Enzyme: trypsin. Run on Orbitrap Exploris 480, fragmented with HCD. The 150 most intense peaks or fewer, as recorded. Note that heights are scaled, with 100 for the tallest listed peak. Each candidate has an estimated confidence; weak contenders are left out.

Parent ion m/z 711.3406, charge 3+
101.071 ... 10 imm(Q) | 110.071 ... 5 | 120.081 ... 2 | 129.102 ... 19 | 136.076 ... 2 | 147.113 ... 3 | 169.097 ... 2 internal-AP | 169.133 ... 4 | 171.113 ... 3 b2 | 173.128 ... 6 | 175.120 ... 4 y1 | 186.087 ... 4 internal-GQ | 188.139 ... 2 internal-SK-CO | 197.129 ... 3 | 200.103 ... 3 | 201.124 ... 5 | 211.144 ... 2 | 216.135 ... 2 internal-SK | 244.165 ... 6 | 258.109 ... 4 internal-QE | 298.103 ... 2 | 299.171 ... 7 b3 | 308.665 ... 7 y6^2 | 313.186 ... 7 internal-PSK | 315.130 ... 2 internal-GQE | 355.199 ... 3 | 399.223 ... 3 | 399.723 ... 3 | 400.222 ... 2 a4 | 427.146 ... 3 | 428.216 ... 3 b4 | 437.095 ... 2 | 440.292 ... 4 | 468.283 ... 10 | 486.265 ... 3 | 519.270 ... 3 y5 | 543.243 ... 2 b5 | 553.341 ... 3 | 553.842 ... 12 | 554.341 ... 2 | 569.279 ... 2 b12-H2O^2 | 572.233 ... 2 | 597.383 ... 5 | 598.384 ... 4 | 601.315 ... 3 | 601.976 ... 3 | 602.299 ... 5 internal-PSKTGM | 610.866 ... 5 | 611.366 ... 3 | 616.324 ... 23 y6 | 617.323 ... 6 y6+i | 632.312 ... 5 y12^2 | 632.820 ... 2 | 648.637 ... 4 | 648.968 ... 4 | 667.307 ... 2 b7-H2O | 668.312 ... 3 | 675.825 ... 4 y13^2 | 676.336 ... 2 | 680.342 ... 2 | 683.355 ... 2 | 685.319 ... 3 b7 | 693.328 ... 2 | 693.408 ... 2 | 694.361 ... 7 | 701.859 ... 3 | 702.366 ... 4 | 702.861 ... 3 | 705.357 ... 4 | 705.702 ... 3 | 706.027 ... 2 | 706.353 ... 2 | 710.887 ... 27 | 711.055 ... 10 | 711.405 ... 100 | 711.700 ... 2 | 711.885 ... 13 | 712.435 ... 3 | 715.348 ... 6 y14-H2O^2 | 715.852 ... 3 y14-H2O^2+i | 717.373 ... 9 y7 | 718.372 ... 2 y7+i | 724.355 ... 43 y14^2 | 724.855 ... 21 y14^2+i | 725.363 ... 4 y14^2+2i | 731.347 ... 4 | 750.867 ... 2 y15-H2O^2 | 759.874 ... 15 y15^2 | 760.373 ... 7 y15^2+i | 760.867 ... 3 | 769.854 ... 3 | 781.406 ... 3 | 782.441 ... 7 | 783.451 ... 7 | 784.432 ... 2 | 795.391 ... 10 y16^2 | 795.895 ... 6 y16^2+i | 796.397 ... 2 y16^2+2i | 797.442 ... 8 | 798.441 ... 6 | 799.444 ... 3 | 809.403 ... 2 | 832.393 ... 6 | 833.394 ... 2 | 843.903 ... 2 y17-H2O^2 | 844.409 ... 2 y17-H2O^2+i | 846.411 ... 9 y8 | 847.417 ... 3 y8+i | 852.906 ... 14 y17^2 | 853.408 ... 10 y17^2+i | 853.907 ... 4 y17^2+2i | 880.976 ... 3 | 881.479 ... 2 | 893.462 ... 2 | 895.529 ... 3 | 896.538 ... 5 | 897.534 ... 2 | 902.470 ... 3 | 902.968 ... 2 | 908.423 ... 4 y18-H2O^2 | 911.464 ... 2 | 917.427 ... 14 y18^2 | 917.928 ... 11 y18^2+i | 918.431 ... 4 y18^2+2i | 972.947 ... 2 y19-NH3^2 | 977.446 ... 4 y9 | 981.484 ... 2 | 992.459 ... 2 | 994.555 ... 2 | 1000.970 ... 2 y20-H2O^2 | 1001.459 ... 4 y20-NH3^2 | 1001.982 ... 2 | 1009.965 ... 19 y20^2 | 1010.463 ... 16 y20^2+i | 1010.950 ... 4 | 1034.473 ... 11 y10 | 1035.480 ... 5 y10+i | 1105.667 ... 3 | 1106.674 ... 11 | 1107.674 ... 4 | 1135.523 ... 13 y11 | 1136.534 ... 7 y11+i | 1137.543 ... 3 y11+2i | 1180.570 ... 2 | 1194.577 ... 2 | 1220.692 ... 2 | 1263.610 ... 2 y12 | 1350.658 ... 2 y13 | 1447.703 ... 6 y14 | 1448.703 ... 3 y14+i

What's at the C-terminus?
R, that is, arginine.

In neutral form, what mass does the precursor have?
2131.000 Da, where the mass equals 3 times (m/z − 1.00728).

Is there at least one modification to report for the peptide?
The answer is no.

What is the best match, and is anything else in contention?
#1 IGQEDAAPSKTGMETPACGLR (prob. 99%)

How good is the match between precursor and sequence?
Calculation gives m/z 711.3419, hence an error of -1.8 ppm.

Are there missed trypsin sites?
Yes, 1; the enzyme did not cut after K10.

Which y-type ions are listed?
y1, y5, y6, y7, y8, y9, y10, y11, y12, y13, y14, y15, y16, y17, y18 and y20.

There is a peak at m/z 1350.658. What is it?
Identity of m/z 1350.658: y13 - the last 13 residues (SKTGMETPACGLR), charge 1+.